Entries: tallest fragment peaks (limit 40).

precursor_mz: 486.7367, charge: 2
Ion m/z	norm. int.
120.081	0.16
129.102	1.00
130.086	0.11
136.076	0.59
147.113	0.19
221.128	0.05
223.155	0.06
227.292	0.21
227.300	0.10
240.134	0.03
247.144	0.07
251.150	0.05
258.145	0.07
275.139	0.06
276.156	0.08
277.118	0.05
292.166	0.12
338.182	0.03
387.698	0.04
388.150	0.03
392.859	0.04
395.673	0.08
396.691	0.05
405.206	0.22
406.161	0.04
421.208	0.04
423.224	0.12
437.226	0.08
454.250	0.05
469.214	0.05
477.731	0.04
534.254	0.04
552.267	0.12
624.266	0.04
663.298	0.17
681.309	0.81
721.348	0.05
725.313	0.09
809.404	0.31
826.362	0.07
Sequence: YKEEFEK
Probability: 0.99
PTMs: none; Formula: C45H65N9O15; Calculated mass: 971.4600 Da; Precursor mass error: -1.2 ppm; Share of listed intensity explained: 80%; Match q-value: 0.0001; Source protein: LIM and SH3 domain protein 1 (LASP1, Q14847); Organism: Homo sapiens; Neutral mass: 971.459 Da
Fragment assignments:
mz,ion
120.08,imm. F
129.10,y1-H2O
130.09,y1-NH3
136.08,imm. Y
147.11,y1
258.15,y2-H2O
275.14,b2-NH3
276.16,y2
277.12,int. EF
292.17,b2
388.15,int. EEF-H2O
396.69,y6-NH3++
405.21,y6++
406.16,int. EEF
421.21,b3
423.22,y3
477.73,prec-H2O++
534.25,y4-H2O
552.27,y4
663.30,y5-H2O
681.31,y5
809.40,y6
826.36,b6

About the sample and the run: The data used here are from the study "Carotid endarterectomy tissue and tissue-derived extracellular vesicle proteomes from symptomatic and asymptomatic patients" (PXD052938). Organism(s): Homo sapiens. Protein digestion was performed with trypsin. Instrument: Orbitrap Exploris 480 (fragmentation by HCD).